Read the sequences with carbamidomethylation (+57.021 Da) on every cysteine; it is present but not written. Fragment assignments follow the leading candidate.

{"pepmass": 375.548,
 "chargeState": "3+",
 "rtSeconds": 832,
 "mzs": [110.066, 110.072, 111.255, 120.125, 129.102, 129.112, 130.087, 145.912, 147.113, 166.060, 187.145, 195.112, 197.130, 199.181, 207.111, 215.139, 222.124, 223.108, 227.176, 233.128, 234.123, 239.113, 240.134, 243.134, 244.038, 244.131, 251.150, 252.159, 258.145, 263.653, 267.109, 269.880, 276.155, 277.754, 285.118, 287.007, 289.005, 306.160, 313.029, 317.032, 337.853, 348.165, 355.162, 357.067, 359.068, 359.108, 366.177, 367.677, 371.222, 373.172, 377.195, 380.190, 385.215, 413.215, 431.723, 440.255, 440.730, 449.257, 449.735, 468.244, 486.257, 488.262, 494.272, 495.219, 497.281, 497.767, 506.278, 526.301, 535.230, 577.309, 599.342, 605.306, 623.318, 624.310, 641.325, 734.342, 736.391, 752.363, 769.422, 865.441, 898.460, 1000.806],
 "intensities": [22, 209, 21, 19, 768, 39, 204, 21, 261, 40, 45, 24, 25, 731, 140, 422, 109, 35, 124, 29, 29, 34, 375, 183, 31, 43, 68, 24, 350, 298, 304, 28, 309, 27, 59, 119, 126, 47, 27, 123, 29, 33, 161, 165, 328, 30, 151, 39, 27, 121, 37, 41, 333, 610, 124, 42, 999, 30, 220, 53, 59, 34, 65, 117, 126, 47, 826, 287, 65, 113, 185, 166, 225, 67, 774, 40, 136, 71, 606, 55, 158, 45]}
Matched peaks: 110.072 imm(H); 129.102 y1-H2O; 130.087 y1-NH3; 147.113 y1; 199.181 a2; 207.111 y3^2; 215.139 internal LE-CO; 227.176 b2; 239.113 internal HE-CO; 243.134 internal LE; 244.131 internal KD; 251.150 internal IH; 258.145 y2-H2O; 263.653 y4^2; 267.109 internal HE; 276.155 y2; 337.853 y8^3; 355.162 internal EKD-H2O; 366.177 internal DIH; 373.172 internal EKD; 385.215 y6^2; 413.215 y3; 440.730 y7-H2O^2; 449.735 y7^2; 486.257 internal LEKD; 494.272 internal KDIH; 495.219 internal DIHE; 497.767 y8-NH3^2; 506.278 y8^2; 526.301 y4; 599.342 b5; 623.318 y5-H2O; 641.325 y5; 769.422 y6; 898.460 y7
Top candidate: LLEKDIHEK, probability 99%
Molecular formula: C50H85N13O16; Intensity explained: 76%; Bond coverage: 8 of 8; Organism: Homo sapiens; Measured neutral mass: 1123.622 Da

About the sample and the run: Sample origin: Homo sapiens. Cleavage enzyme: trypsin. Fragmentation technique: HCD.